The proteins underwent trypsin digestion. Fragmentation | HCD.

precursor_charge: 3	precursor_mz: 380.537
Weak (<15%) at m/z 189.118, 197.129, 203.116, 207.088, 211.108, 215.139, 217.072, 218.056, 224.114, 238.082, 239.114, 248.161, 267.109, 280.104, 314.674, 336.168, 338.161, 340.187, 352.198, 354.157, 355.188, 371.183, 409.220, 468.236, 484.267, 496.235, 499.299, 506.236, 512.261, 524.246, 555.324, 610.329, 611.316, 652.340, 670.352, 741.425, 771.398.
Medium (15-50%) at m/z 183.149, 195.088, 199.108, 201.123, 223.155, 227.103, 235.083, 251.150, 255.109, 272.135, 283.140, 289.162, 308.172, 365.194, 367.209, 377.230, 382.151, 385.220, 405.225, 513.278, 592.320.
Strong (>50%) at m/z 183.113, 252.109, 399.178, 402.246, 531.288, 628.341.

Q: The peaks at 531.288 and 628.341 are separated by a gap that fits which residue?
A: The peaks are 97.053 apart, matching proline (P) with residue mass 97.053.

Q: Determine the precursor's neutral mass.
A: Applying (m/z − 1.00728) × 3 yields 1138.589 Da.

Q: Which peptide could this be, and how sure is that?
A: FNHIPELNR
Probability: 0.99

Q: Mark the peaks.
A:
- 399.18: b3
- 628.34: y5
- 402.25: y3
- 252.11: internal-NH
- 531.29: y4
- 513.28: y4-18
- 289.16: y2
- 272.14: y2-17
- 223.16: internal-HI-28
- 382.15: b3-17
- 227.10: internal-PE
- 385.22: y3-17
- 251.15: internal-HI
- 199.11: internal-PE-28
- 365.19: internal-NHI
- 314.67: y5^2+
- 741.43: y6
- 512.26: b4
- 611.32: y5-17
- 224.11: internal-NH-28
- 484.27: a4
- 610.33: y5-18
- 371.18: a3
- 340.19: internal-IPE

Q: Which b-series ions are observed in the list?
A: b3 and b4.